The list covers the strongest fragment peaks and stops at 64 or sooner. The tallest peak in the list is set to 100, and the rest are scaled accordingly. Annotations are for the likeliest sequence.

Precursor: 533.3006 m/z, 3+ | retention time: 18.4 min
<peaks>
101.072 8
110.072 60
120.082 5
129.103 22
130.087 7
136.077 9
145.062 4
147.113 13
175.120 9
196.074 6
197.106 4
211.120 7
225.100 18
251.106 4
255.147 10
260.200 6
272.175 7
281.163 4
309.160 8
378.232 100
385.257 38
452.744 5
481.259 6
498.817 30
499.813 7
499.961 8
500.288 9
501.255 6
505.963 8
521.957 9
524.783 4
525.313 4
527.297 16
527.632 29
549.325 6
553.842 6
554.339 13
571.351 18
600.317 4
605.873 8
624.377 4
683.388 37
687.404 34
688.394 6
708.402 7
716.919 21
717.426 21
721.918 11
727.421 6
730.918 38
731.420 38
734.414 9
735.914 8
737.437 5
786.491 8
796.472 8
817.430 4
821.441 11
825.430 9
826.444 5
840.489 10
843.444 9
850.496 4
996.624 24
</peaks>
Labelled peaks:
y1 175.120
y2 272.175
y3 385.257
y4 500.288
y6(2+) 378.232
y9(2+) 549.325
y10(2+) 605.873
y11(2+) 687.404
y12(2+) 730.918
b2 225.100
b4 501.255
b5 600.317
b7 843.444
y2-17 255.147
y6-18 737.437
y12-18(2+) 721.918
b7-18 825.430
a2 197.106
prec-18(3+) 527.297
prec-17(3+) 527.632
internal-SY 251.106
immonium H 110.072
immonium Y 136.077
y12(2+) M+1 731.420
Shortlist:
1. HSYLVKDVRDIPR (prob. 0.99)
Theoretical neutral mass: 1596.8736 Da
Mass error: +4.0 ppm
Matched intensity: 55%
Bond coverage: 10 of 12
From protein: Acetolactate synthase (DEACI_2331, A0A8S0WP40)
Order not fixed by the main ion series: K6-D7, V8-R9

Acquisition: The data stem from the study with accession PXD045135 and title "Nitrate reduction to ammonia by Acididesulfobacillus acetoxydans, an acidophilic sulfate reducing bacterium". The sample analysed here came from Acididesulfobacillus acetoxydans. Enzyme: trypsin. Instrument and fragmentation method: Orbitrap Exploris 480, HCD.